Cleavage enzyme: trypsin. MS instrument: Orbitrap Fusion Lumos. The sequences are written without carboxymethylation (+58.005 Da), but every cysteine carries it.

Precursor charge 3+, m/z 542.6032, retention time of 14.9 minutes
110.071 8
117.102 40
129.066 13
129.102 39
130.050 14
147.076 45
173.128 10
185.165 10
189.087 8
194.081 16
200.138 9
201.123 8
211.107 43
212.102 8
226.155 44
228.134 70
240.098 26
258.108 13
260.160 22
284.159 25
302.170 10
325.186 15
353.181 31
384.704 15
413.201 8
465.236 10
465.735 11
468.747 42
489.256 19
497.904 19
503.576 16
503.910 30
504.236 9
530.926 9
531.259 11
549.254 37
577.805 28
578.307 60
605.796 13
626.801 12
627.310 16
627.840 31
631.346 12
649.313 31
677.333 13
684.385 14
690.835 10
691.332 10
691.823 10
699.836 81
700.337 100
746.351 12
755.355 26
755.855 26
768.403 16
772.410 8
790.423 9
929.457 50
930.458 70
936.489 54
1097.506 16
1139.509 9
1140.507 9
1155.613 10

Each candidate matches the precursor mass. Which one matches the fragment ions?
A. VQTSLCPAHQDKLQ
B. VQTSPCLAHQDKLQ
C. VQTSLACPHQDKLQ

A

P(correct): 99%
What each peak is: 147.076 (y1+); 260.160 (y2+); 631.346 (y5+); 768.403 (y6+); 384.704 (y6++); 936.489 (y8+); 468.747 (y8++); 1097.506 (y9+); 549.254 (y9++); 605.796 (y10++); 649.313 (y11++); 699.836 (y12++); 228.134 (b2+); 129.066 (y1-H2O+); 130.050 (y1-NH3+); 690.835 (y12-H2O++); 755.355 (y13-NH3++); 211.107 (b2-NH3+); 200.138 (a2+); 284.159 (TSL-H2O internal); 302.170 (TSL internal); 677.333 (PAHQDK internal); 110.071 (H immonium); 691.332 (y12-H2O++ M+1); 700.337 (y12++ M+1); 755.855 (y13-NH3++ M+1)